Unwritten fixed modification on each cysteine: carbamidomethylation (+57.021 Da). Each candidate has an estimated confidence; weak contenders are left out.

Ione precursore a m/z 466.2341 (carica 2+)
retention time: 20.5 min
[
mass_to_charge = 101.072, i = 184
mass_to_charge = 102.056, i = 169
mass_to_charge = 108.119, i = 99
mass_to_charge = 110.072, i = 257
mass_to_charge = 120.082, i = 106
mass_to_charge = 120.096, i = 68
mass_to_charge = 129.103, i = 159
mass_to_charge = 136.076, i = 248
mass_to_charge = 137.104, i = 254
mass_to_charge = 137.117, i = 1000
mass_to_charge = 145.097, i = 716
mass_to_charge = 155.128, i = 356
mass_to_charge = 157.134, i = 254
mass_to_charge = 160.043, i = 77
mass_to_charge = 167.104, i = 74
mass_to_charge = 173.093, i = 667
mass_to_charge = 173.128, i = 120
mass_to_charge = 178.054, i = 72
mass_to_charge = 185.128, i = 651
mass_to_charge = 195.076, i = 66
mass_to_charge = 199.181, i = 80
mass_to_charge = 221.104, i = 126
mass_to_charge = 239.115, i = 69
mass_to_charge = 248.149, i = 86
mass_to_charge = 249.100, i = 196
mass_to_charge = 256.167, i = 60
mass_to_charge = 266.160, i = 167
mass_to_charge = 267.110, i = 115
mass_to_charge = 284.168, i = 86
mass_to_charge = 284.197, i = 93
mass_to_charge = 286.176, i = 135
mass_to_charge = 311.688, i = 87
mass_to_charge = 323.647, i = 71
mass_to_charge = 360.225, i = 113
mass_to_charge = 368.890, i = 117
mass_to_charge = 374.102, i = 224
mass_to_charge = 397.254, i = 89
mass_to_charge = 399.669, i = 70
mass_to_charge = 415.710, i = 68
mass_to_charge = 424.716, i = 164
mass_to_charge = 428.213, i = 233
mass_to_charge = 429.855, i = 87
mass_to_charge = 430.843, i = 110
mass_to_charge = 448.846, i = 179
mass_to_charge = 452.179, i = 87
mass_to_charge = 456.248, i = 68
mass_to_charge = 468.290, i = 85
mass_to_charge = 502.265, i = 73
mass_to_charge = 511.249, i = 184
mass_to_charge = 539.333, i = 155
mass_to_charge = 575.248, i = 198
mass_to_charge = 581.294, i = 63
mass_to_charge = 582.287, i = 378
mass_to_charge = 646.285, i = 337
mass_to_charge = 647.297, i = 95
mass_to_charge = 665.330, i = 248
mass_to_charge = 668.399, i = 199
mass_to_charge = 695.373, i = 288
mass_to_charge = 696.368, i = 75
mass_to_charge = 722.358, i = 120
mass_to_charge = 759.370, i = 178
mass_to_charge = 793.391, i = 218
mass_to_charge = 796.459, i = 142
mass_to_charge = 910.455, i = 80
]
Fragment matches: y1 (185.128), y4 (428.213), y5 (575.248), y6 (646.285), y6^2 (323.647), y7 (759.370), y8^2 (415.710), b2 (173.093), b3 (286.176), y5-CH4SO (511.249), y6-CH4SO (582.287), y7-CH4SO (695.373), a2 (145.097), ALA internal (256.167)
Candidates, best first: {"TALAM[Oxidation]GADR[Label:13C(6)15N(4)]": "99%"}
Calculated monoisotopic mass: 930.4468 Da | Explained intensity: 36% | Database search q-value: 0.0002 | From protein: Electron transfer flavoprotein subunit beta (ETFB, P38117) | Residues: 77-85 | Measured neutral mass: 930.454 Da | Stretches of unproven order: G6-D8

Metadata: The study looks for host proteins near annexin A3 (ANXA3) in hepatitis C virus-infected hepatoma cells, using BioID2 proximity labeling with SILAC quantification. ANXA3-BioID2 or BioID2-only cells, HCV-infected or uninfected, were biotin-labeled. The sample: organism: Homo sapiens; hepatitis C virus; strain: Huh7.5; material: cell lysate streptavidin pull-down; extract: biotinylated proteins, streptavidin enrichment, in-gel trypsin digest. Protease: trypsin. The fragmentation method was HCD, and the measurements were made on Q Exactive.